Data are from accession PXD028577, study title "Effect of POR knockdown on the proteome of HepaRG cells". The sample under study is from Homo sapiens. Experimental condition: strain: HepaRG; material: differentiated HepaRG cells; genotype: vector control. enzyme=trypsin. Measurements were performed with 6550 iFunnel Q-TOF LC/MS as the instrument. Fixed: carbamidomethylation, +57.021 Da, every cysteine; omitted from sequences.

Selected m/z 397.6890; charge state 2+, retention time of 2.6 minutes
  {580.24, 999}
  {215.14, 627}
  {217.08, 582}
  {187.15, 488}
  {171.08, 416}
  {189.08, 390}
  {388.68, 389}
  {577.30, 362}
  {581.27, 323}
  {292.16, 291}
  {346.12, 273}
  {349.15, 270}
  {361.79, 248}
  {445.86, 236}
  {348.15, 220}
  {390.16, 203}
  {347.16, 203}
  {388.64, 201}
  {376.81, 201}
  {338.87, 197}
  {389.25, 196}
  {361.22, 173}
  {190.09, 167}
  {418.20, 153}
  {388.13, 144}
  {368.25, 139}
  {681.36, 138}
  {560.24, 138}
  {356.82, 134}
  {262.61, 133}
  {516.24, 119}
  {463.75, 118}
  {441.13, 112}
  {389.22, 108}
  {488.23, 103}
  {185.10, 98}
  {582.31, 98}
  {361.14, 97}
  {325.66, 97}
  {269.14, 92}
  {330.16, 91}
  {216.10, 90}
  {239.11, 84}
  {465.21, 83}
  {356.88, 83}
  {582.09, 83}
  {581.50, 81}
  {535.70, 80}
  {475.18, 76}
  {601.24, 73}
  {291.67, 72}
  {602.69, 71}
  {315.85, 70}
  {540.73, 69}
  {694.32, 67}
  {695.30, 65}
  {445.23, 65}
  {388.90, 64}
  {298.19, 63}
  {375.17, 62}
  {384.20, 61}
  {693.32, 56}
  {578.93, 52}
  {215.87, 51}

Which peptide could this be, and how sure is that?
TIDNM[+15.9949]GK [very likely]

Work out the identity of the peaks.
- a2, 187.15
- b2, 215.14
- b3, 330.16
- y6²⁺, 347.16
- precursor-H2O²⁺, 388.68
- y4, 465.21
- y5-CH4SO, 516.24
- y5, 580.24
- y6, 693.32

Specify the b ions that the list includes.
b2 and b3.

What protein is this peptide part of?
Amine oxidase [flavin-containing] A (MAOA, P21397), residues 130 to 136.

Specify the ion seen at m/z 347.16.
m/z 347.16 is due to y6²⁺, that is, the last 6 residues (IDNMGK), charge 2+.